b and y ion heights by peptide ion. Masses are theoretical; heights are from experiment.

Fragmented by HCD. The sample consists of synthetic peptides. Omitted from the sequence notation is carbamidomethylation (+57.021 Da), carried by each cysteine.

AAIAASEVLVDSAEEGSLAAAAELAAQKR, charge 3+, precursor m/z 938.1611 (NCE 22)
143.081 (Intensität 0.021) (b2+)
175.119 (Intensität 0.013) (y1+)
256.166 (Intensität 0.272) (b3+)
303.214 (Intensität 0.007) (y2+)
327.203 (Intensität 0.340) (b4+)
398.240 (Intensität 0.357) (b5+)
408.240 (Intensität 0.002) (y7++)
431.272 (Intensität 0.009) (y3+)
443.759 (Intensität 0.005) (y8++)
479.277 (Intensität 0.009) (y9++)
485.272 (Intensität 0.127) (b6+)
502.310 (Intensität 0.012) (y4+)
514.796 (Intensität 0.011) (y10++)
550.315 (Intensität 0.007) (y11++)
573.347 (Intensität 0.010) (y5+)
606.857 (Intensität 0.004) (y12++)
614.314 (Intensität 0.259) (b7+)
650.373 (Intensität 0.017) (y13++)
678.883 (Intensität 0.053) (y14++)
713.383 (Intensität 0.548) (b8+)
743.405 (Intensität 0.040) (y15++)
807.926 (Intensität 0.126) (y16++)
815.473 (Intensität 0.008) (y7+)
826.467 (Intensität 0.340) (b9+)
843.444 (Intensität 0.169) (y17++)
886.961 (Intensität 0.331) (y18++)
925.535 (Intensität 0.229) (b10+)
944.474 (Intensität 1.000) (y19++)
957.548 (Intensität 0.010) (y9+)
994.008 (Intensität 0.856) (y20++)
1028.585 (Intensität 0.011) (y10+)
1040.562 (Intensität 0.047) (b11+)
1050.550 (Intensität 0.781) (y21++)
1099.622 (Intensität 0.011) (y11+)
1100.084 (Intensität 0.413) (y22++)
1127.594 (Intensität 0.024) (b12+)
1164.606 (Intensität 0.163) (y23++)
1208.122 (Intensität 0.372) (y24++)
1243.640 (Intensität 0.201) (y25++)
1279.159 (Intensität 0.102) (y26++)
1327.674 (Intensität 0.005) (b14+)
1335.701 (Intensität 0.005) (y27++)

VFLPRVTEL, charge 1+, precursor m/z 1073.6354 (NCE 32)
247.144 (Intensität 0.457) (b2+)
360.228 (Intensität 0.127) (b3+)
613.382 (Intensität 0.611) (b5+)
712.450 (Intensität 0.215) (b6+)
714.414 (Intensität 0.858) (y6+)
813.498 (Intensität 0.087) (b7+)
827.499 (Intensität 0.142) (y7+)
942.541 (Intensität 1.000) (b8+)
974.567 (Intensität 0.074) (y8+)

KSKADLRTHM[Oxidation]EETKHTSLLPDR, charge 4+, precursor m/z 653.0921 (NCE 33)
175.119 (Intensität 1.000) (y1+)
216.134 (Intensität 0.265) (b2+)
387.199 (Intensität 0.320) (y3+)
469.756 (Intensität 0.316) (y8++)
500.283 (Intensität 0.163) (y4+)
530.293 (Intensität 0.299) (b5+)
613.367 (Intensität 0.190) (y5+)
648.849 (Intensität 0.793) (y11++)
694.025 (Intensität 0.250) (y17+++)
700.399 (Intensität 0.533) (y6+)
756.046 (Intensität 0.146) (y19+++)
772.380 (Intensität 0.235) (b13++)
798.745 (Intensität 0.255) (y20+++)
801.446 (Intensität 0.851) (y7+)
827.755 (Intensität 0.416) (y21+++)
938.505 (Intensität 0.279) (y8+)

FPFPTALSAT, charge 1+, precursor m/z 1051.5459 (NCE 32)
191.103 (Intensität 0.042) (y2+)
245.128 (Intensität 1.000) (b2+)
278.135 (Intensität 0.032) (y3+)
391.219 (Intensität 0.046) (y4+)
392.197 (Intensität 0.617) (b3+)
489.250 (Intensität 0.155) (b4+)
590.297 (Intensität 0.134) (b5+)
660.356 (Intensität 0.662) (y7+)
661.334 (Intensität 0.330) (b6+)
774.419 (Intensität 0.265) (b7+)
807.425 (Intensität 0.134) (y8+)
861.451 (Intensität 0.064) (b8+)
904.477 (Intensität 0.156) (y9+)
932.488 (Intensität 0.068) (b9+)

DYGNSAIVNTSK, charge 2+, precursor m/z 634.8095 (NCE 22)
147.113 (Intensität 0.128) (y1+)
234.145 (Intensität 0.077) (y2+)
279.098 (Intensität 0.543) (b2+)
335.193 (Intensität 0.100) (y3+)
336.119 (Intensität 0.150) (b3+)
449.235 (Intensität 0.459) (y4+)
450.162 (Intensität 0.162) (b4+)
537.194 (Intensität 0.221) (b5+)
548.304 (Intensität 0.571) (y5+)
608.231 (Intensität 0.122) (b6+)
661.388 (Intensität 0.588) (y6+)
721.315 (Intensität 0.201) (b7+)
732.425 (Intensität 0.469) (y7+)
819.457 (Intensität 0.523) (y8+)
933.500 (Intensität 0.164) (y9+)
990.521 (Intensität 1.000) (y10+)

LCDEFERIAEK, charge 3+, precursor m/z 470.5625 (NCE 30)
147.113 (Intensität 0.158) (y1+)
274.122 (Intensität 0.071) (b2+)
276.155 (Intensität 0.060) (y2+)
308.692 (Intensität 0.008) (y5++)
347.193 (Intensität 0.046) (y3+)
373.214 (Intensität 0.004) (y6++)
389.149 (Intensität 0.013) (b3+)
446.748 (Intensität 0.085) (y7++)
460.277 (Intensität 0.022) (y4+)
475.705 (Intensität 0.029) (b7++)
511.269 (Intensität 0.133) (y8++)
532.247 (Intensität 0.003) (b8++)
568.783 (Intensität 0.536) (y9++)
616.378 (Intensität 0.049) (y5+)
648.798 (Intensität 1.000) (y10++)
745.420 (Intensität 0.061) (y6+)
892.489 (Intensität 0.094) (y7+)
950.404 (Intensität 0.029) (b7+)
1136.558 (Intensität 0.022) (y9+)

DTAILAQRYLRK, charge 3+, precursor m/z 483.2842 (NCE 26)
147.113 (Intensität 0.008) (y1+)
217.082 (Intensität 0.150) (b2+)
288.119 (Intensität 0.055) (b3+)
368.235 (Intensität 0.004) (y5++)
401.203 (Intensität 0.036) (b4+)
432.264 (Intensität 0.020) (y6++)
435.246 (Intensität 0.003) (b8++)
467.783 (Intensität 0.160) (y7++)
514.287 (Intensität 0.005) (b5+)
524.325 (Intensität 0.513) (y8++)
579.361 (Intensität 0.005) (y4+)
580.867 (Intensität 0.505) (y9++)
616.385 (Intensität 1.000) (y10++)
666.909 (Intensität 0.012) (y11++)